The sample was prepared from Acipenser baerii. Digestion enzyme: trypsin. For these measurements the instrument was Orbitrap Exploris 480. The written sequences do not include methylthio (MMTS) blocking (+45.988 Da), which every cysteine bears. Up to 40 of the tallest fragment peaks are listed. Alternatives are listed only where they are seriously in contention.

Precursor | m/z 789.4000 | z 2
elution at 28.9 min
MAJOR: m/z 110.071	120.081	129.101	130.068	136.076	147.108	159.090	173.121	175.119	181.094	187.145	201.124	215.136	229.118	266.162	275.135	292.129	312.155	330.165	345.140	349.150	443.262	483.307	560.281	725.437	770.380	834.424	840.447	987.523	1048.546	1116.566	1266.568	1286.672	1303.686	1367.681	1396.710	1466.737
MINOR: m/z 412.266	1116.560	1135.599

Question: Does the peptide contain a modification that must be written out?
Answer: No, none to report.

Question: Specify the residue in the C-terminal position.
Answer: K, that is, lysine.

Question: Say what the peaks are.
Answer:
412.266	y3
483.307	y4
725.437	y6
987.523	y8
1116.566	y9
1286.672	y11
292.129	b2
349.150	b3
129.101	y1-H2O
1396.710	y12-H2O
201.124	int DL-CO
229.118	int DL
266.162	int HK
110.071	Imm-H
120.081	Imm-F
136.076	Imm-Y

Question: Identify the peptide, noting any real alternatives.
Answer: YQGIEFDLEAHKK (99%)

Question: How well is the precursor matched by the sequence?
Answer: The m/z should be 789.4016 in theory, so the error is -2.0 ppm.

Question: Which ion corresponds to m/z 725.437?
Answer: Ion: y6. m/z: 725.437. Corresponds to the last 6 residues (LEAHKK), charge 1+.